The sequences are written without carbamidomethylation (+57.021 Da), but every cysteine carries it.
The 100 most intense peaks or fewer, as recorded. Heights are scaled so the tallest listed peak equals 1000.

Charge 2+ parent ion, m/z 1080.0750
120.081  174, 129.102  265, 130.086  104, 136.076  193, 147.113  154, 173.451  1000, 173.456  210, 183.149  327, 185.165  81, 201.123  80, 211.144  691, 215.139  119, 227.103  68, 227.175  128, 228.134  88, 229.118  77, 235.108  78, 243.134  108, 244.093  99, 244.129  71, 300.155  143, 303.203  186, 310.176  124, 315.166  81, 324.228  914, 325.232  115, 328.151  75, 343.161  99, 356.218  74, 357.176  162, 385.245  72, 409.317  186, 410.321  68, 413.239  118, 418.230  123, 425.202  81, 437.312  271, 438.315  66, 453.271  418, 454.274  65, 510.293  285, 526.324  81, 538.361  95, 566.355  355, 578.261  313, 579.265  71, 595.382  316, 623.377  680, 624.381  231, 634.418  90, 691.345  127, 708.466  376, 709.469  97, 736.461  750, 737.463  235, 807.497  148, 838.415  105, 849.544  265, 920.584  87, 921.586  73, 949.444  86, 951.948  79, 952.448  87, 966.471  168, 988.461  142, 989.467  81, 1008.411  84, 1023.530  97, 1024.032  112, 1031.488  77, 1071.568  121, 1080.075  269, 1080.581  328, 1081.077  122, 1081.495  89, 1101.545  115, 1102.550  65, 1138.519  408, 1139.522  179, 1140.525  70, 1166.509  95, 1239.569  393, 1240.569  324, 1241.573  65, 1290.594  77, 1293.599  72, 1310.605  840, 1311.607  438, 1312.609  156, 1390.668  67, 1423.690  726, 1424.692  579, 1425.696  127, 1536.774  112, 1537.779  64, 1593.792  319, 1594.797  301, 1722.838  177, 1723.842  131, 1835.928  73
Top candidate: IPLLEGIIATGDQFICDGVK
Match confidence: 99%
Calculated mass: 2158.1344 Da
Precursor error: +0.5 ppm
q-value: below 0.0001
Source protein: adenosylhomocysteine nucleosidase (SMUL_0698, A0AA86E1P9)
Neutral mass: 2158.135 Da
Order not shown by the fragments: G11-D12, G18-V19
Fragment assignments: 324.23 [b3], 1310.61 [y12], 736.46 [b7], 1423.69 [y13], 211.14 [b2], 623.38 [b6], 1424.69 [y13 iso1], 1311.61 [y12 iso1], 453.27 [int(PLLE)], 1138.52 [y10], 1239.57 [y11], 708.47 [a7], 566.36 [b5], 1080.58 [precursor²⁺ iso1], 183.15 [a2], 1240.57 [y11 iso1], 1593.79 [y15], 595.38 [a6], 578.26 [y5], 1594.80 [y15 iso1], 510.29 [int(PLLEG)], 437.31 [b4], 1080.08 [precursor²⁺], 849.54 [b8], 129.10 [y1-H2O], 737.46 [b7 iso1], 624.38 [b6 iso1], 409.32 [a4], 303.20 [y3], 1139.52 [y10 iso1], 1722.84 [y16], 120.08 [immonium F], 966.47 [y8], 1312.61 [y12 iso2], 147.11 [y1], 300.16 [int(LEG)], 1723.84 [y16 iso1], 227.18 [int(LL)], 691.35 [y6], 1425.70 [y13 iso2], 418.23 [y4], 1081.08 [precursor²⁺ iso2], 1071.57 [precursor-NH3²⁺], 215.14 [int(LE-CO)], 413.24 [int(LLEG)], 325.23 [b3 iso1], 1024.03 [y19²⁺ iso1], 1536.77 [y14], 243.13 [int(LE)], 838.42 [y7], 130.09 [y1-NH3], 244.09 [int(DQ)], 709.47 [a7 iso1], 1023.53 [y19²⁺], 538.36 [a5], 920.58 [b9], 949.44 [y8-NH3], 356.22 [int(LLE)], 921.59 [b9 iso1], 1835.93 [y17], 579.27 [y5 iso1], 1140.53 [y10 iso2], 410.32 [a4 iso1], 438.32 [b4 iso1], 454.27 [int(PLLE) iso1], 1241.57 [y11 iso2], 1537.78 [y14 iso1]

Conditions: Species listed for the study: Sulfurospirillum multivorans and Sulfurospirillum cavolei NBRC 109482. Cells lysed by bead mill; crude extract run briefly into SDS gel, band excised, reduced, alkylated, trypsin digested, ZipTip desalted; nano-LC C18 90 min gradient, Orbitrap Fusion DDA with HCD. Sample conditions: material: cells; extract: crude extract, short SDS gel cleanup. The proteins underwent trypsin digestion. The mass spectrometer used was Orbitrap Fusion, with HCD as the fragmentation method.